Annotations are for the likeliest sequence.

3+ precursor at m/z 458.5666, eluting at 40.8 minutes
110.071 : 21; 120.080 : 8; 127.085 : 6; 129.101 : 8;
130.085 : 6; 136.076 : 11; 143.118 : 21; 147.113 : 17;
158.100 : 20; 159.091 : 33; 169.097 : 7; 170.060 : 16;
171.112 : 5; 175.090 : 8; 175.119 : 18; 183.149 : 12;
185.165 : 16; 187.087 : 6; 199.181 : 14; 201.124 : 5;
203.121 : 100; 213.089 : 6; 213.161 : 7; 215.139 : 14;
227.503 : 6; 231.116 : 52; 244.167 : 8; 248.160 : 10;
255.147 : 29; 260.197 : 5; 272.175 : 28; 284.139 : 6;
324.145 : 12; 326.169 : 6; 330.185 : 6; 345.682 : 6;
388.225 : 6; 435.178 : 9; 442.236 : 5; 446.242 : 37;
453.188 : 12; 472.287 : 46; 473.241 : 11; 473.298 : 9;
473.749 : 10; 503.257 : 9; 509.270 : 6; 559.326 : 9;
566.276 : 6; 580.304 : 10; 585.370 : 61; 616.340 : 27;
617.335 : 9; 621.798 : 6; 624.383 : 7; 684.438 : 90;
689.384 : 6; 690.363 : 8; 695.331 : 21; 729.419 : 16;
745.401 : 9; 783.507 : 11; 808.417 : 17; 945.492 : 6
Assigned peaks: y_1 +K at 147.113; y_2 +T at 248.160; y_4 +FN at 509.270; y_5 +A at 580.304; y_6 +N(+0.98) at 695.331; y_7 +L at 808.417; y_8 +H at 945.492; y_8^2 at 473.241; b_4 at 566.276; y_1-H2O at 129.101; y_1-NH3 at 130.085; y_10-H2O^2 at 621.798; a_2 at 215.139; imm(H) at 110.071; imm(F) at 120.080; imm(W) at 159.091
Matches: {"IEWHLN(+0.98)AFNTK": "95%"}
PTMs: deamidation on N6; Calculated monoisotopic mass: 1372.6776 Da; Precursor error: +0.3 ppm; Explained intensity: 19%; Bond coverage: 7 of 10; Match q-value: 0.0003; Protein match: Collagen alpha-1(XIV) chain (COL14A1, E1BA17); Neutral mass: 1372.678 Da

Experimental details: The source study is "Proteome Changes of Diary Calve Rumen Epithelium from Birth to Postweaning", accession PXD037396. The sample under study is from Bos taurus. The sample: strain: Holstein; material: rumen epithelium. Digested with trypsin. Setup: Q Exactive HF, HCD.